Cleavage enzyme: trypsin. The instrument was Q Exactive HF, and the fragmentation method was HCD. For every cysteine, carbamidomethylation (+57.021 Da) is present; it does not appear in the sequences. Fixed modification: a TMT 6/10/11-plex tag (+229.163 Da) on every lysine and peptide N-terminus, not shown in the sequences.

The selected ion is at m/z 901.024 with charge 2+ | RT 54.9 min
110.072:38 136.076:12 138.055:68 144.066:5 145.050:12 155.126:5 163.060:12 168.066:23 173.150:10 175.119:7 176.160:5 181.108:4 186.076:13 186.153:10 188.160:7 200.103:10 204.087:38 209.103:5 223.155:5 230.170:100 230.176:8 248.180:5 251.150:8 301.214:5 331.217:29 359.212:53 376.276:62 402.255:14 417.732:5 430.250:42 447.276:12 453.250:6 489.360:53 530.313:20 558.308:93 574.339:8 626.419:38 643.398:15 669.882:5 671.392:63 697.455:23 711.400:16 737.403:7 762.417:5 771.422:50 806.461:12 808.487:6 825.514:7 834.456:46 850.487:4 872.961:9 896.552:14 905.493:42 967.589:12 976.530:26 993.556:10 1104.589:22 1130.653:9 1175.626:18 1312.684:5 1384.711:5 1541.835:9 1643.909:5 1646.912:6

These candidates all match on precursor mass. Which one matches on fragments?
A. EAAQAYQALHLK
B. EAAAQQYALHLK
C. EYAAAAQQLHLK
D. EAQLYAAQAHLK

EAQLYAAQAHLK, choice D. Count the b and y ions that match: 7 for A, 7 for B, 6 for C and 18 for D.

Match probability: 99%
Explained peaks: y1 376.276; y2 489.360; y3 626.419; y4 697.455; y5 825.514; y6 896.552; y7 967.589; y8 1130.653; b1 359.212; b2 430.250; b3 558.308; b4 671.392; b5 834.456; b6 905.493; b7 976.530; b8 1104.589; b9 1175.626; b10 1312.684; y5-NH3 808.487; a1 331.217; a2 402.255; a3 530.313; a4 643.398; a5 806.461; int. AH-CO 181.108; int. AQ 200.103; int. AH 209.103; int. HL-CO 223.155; int. HL 251.150; H immonium 110.072; Y immonium 136.076; tag ion 230.170